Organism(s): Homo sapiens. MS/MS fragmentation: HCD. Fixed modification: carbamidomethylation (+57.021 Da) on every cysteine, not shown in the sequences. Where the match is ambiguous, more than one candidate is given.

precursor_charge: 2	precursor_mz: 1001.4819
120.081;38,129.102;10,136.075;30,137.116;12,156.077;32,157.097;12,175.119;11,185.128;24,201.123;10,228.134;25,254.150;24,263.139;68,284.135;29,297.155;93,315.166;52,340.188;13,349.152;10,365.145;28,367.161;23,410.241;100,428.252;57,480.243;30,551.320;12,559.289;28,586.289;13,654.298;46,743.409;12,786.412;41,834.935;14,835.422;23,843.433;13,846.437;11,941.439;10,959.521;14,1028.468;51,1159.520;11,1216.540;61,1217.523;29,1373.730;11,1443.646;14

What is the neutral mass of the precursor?
A neutral mass of 2000.949 Da follows from (m/z − 1.00728) × 2.

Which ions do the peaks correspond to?
156.077: y1, 284.135: y3, 654.298: y6, 941.439: y9, 1028.468: y10, 1159.520: y11, 1216.540: y12, 1443.646: y14, 157.097: b1, 228.134: b2, 315.166: b3, 428.252: b4, 559.289: b5, 786.412: b7, 843.433: b8, 297.155: b3-H2O, 410.241: b4-H2O, 129.102: a1, 201.123: internal SL

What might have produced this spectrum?
[Carbamyl]-LASLMNLGMSSSLNQQGAH (near certain)

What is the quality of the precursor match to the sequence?
A theoretical m/z of 1001.4777 puts the error at +4.2 ppm.

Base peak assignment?
Peak m/z 410.241 -> b4-H2O: the first 4 residues (LASL), charge 1+ after loss of water.

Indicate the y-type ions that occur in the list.
y1, y3, y6, y9, y10, y11, y12 and y14.